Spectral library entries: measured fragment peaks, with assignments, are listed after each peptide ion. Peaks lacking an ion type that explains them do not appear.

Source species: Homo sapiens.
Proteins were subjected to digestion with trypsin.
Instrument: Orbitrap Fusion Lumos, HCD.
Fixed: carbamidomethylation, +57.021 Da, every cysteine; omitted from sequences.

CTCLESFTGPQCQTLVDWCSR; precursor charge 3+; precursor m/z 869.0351
120.081 24 F immonium
133.043 21 a1
155.081 13 internal GP
159.091 13 W immonium
175.119 21 y1
226.118 38 internal PQ
262.151 14 y2
283.139 15 internal GPQ
422.116 25 b3
422.181 26 y3
608.261 75 y4
664.241 20 b5
723.287 100 y5
775.345 15 y12 2+
822.356 90 y6
935.440 73 y7
1036.487 84 y8
1147.526 15 y9-NH3
1164.555 32 y9
1324.575 43 y10
Confidence in the match: firm